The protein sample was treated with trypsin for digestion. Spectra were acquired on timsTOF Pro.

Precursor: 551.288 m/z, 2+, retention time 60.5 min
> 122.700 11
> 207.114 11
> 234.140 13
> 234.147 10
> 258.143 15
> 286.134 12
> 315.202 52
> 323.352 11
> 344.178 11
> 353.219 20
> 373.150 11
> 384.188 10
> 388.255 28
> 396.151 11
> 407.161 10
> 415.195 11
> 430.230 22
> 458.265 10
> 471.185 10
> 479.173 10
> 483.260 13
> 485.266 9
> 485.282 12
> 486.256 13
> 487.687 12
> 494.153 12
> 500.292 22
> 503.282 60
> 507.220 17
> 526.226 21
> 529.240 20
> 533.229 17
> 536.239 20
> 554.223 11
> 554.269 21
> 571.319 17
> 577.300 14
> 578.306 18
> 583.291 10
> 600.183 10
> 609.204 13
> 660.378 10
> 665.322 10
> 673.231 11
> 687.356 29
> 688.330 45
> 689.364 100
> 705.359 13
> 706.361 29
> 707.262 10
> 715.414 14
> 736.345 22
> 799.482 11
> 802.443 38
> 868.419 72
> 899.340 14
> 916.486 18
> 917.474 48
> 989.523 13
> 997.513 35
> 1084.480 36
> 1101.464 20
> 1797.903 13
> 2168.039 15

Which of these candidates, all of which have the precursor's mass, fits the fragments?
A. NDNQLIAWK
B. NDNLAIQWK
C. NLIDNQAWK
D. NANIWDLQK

Best fit: D

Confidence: 99%
Peak labels: 689.36 (y5), 503.28 (y4), 802.44 (y6), 388.26 (y3), 529.24 (NIWD internal), 916.49 (y7), 258.14 (y2-NH3), 486.26 (y4-NH3), 415.20 (IWD internal), 485.27 (y4-H2O)
Apparently also in the isolation window: SFYQFDPAK, 2+, precursor 551.76. Ions: 315.20 (y3), 430.23 (y4), 526.23 (b4), 577.30 (y5), 705.36 (y6), 868.42 (y7)